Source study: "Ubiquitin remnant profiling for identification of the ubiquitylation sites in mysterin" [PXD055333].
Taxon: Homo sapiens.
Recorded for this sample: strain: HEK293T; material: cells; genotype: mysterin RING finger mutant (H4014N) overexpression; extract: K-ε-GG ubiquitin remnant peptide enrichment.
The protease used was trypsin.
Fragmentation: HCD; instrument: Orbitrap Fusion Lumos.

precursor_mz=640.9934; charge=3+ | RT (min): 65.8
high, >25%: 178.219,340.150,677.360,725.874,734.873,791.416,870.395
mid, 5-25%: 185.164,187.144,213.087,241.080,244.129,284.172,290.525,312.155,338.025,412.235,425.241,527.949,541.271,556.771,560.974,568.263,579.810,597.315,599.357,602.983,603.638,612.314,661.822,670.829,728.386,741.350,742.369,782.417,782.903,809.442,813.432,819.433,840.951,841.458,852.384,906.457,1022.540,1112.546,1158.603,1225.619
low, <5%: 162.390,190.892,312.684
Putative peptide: (-17.03)-QEVIDKLK(+114.04)EEAEQHK (0.99)
PTMs: cyclisation to pyroglutamate on the N-terminus and a diglycine remnant of ubiquitin on K8; Theoretical neutral mass: 1919.9589 Da; Precursor mass error: -0.3 ppm; Intensity explained: 66%; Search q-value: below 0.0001; Organism: Homo sapiens; Precursor neutral mass: 1919.958 Da; Stretches of unproven order: Q1-E2, H14-K15
Explained peaks:
213.087 → a2
241.080 → b2
244.129 → internal-DK
284.172 → y2
312.155 → a3
340.150 → b3
412.235 → y3
527.949 → y12^3
541.271 → y4
556.771 → y8^2
568.263 → b5
612.314 → y5
677.360 → y10^2
725.874 → y11-18^2
734.873 → y11^2
741.350 → y6
782.417 → y12-18^2
782.903 → y12-17^2
791.416 → y12^2
809.442 → b7
840.951 → y13^2
841.458 → y13^2+i
852.384 → y7-18
870.395 → y7
1225.619 → y9